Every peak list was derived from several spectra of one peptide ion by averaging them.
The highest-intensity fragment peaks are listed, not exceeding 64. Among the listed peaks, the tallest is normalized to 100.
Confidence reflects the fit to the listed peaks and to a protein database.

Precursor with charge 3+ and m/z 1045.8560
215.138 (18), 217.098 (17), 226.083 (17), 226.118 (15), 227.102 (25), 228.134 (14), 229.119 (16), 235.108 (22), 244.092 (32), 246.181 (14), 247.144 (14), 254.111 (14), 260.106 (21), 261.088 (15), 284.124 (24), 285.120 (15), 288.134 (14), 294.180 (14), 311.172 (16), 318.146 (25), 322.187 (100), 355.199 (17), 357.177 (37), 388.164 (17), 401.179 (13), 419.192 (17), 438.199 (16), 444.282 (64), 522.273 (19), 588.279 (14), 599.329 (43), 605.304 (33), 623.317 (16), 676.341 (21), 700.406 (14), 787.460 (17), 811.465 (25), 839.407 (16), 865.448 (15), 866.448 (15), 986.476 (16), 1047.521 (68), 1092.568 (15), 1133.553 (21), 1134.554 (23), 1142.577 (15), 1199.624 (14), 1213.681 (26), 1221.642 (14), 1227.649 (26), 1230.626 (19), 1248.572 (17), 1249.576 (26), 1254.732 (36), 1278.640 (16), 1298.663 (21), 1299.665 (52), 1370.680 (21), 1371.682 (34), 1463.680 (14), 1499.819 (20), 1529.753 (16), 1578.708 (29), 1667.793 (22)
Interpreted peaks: 322.187: y2 +FR, 605.304: y5 +PAD, 676.341: y6 +A, 839.407: y7 +Y, 986.476: y8 +F, 1133.553: y9 +F, 1248.572: y10 +D, 1371.682: y24^2, 1230.626: b21^2, 588.279: y5-NH3, 284.124: int. PAD, 1134.554: y9 isotope, 1249.576: y10 isotope
Candidates, best first: {"QQHLAQLPKISQSVDDVDFFYAPADFR": "90%"}
Intensity explained: 25%
Cleavages seen: 8 of 26
Order not fixed by the main ion series: Q1-H3, L4-V17, P23-D25, F26-R27

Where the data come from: The specimen is from Escherichia coli. MS2 fragmentation method: HCD.